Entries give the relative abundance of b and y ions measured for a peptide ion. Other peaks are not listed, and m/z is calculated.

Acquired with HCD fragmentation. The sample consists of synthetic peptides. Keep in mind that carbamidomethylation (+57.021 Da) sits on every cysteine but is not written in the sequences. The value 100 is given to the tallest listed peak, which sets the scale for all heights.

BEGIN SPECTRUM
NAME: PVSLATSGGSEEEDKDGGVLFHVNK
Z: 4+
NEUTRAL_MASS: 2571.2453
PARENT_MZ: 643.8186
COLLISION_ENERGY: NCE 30
147.113/27(y1) 197.128/100(b2) 249.145/8(y4 2+) 261.156/36(y2) 284.160/53(b3)
286.173/7(y7 3+) 322.679/13(y5 2+) 360.224/22(y3) 379.221/42(y6 2+) 397.245/28(b4)
468.282/38(b5) 497.283/54(y4) 529.599/7(y14 3+) 543.291/7(y10 2+) 569.329/24(b6)
601.623/19(y16 3+) 620.630/17(y17 3+) 656.361/11(b7) 664.852/21(y12 2+) 668.648/20(y19 3+)
702.331/25(y20 3+) 726.010/13(y21 3+) 729.373/17(y13 2+) 757.436/43(y6) 792.715/10(y23 3+)
793.894/39(y14 2+) 809.387/19(b24 3+) 858.415/36(y15 2+) 901.931/21(y16 2+) 908.416/17(b19 2+)
930.442/30(y17 2+) 958.953/66(y18 2+) 970.547/13(y9) 1002.469/65(y19 2+) 1052.993/42(y20 2+)
1088.511/46(y21 2+)
END SPECTRUM

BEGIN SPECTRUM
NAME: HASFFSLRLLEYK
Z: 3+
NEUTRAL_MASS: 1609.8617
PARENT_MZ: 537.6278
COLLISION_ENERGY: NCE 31
147.113/33(y1) 209.103/63(b2) 296.135/3(b3) 310.176/73(y2) 439.219/3(y3)
443.204/4(b4) 467.790/2(y7 2+) 473.748/8(b8 2+) 530.290/11(b9 2+) 552.303/2(y4)
584.840/4(y9 2+) 586.832/18(b10 2+) 590.272/2(b5) 651.354/100(b11 2+) 658.374/7(y10 2+)
665.387/3(y5) 701.890/60(y11 2+) 732.885/20(b12 2+) 737.409/51(y12 2+) 1021.604/3(y8)
1168.672/2(y9) 1301.700/2(b11)
END SPECTRUM

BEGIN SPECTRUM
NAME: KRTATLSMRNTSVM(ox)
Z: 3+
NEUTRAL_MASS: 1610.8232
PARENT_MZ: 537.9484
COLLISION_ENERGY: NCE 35
166.053/100(y1) 265.122/11(y2) 285.203/2(b2) 336.214/2(b6 2+) 523.300/4(b9 2+)
558.336/3(b5) 578.278/2(y10 2+) 580.322/5(b10 2+) 630.846/7(b11 2+) 671.420/2(b6)
674.362/43(b12 2+) 723.345/3(y6) 723.896/45(b13 2+) 941.418/3(y8)
END SPECTRUM

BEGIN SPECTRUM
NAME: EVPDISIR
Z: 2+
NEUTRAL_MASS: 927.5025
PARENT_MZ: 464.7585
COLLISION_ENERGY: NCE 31
175.119/9(y1) 229.118/8(b2) 288.203/2(y2) 326.171/5(b3) 350.703/100(y6 2+)
375.235/24(y3) 400.237/1(y7 2+) 488.319/62(y4) 603.346/62(y5) 700.399/92(y6)
END SPECTRUM